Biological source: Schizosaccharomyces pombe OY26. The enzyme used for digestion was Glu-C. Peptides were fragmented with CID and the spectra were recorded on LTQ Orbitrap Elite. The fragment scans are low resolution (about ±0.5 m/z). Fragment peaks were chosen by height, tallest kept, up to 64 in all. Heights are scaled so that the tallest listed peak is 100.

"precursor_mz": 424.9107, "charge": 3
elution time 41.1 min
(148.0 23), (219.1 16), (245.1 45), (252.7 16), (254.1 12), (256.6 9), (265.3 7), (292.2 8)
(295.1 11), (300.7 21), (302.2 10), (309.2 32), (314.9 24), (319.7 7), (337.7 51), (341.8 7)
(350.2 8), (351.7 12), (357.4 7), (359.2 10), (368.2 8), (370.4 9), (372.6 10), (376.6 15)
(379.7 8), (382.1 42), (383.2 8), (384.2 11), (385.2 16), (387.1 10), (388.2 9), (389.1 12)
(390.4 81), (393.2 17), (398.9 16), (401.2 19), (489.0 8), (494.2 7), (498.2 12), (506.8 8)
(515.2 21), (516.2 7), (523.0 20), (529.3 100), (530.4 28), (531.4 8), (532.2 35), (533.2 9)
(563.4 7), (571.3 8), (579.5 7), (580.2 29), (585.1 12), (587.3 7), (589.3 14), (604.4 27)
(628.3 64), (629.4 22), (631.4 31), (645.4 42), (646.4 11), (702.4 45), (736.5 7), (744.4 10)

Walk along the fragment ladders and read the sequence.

Precursor at m/z 424.9107 and 3+, hence neutral mass 1271.710 Da.

y series, C-terminal end first, starting from the mass of water plus a proton (19.018):
y1 148.0: +129.0 = E
y2 245.1: +97.1 = P
y3 401.2: +156.1 = R
y4 529.3: +128.1 = K/Q
y5 628.3: +99.0 = V
Subtracting the last y ion from MH+: 644.4 = a gap, left open

With a proton (1.007) as the starting point, the b ladder from the N-terminus reads:
b ion 385.2: +384.2 = a gap, left open
b ion 532.2: +147.0 = F
b ion 645.4: +113.2 = L/I
b ion 744.4: +99.0 = V

Result: (384.2 Da)FLV(K/Q)RPE, incomplete where a mass is shown. Leu and Ile weigh the same, so both are written L.

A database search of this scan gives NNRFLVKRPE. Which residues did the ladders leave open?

Gap 384.2 -> NNR (384.187)
Whole peptide: calculated 1271.710 Da, measured 1271.710.

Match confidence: 99%
Annotated peaks: y1 148.0; y2 245.1; y4 2+ 265.3; b3-NH3 368.2; b3 385.2; y3 401.2; b4-NH3 or b8 2+ 515.2; y8 2+ 523.0; y4 529.3; y4 isotope 530.4; b4 532.2; b4 isotope 533.2; b9 2+ 563.4; y5 628.3; y5 isotope 629.4; b5 645.4; b5 isotope 646.4; b6 744.4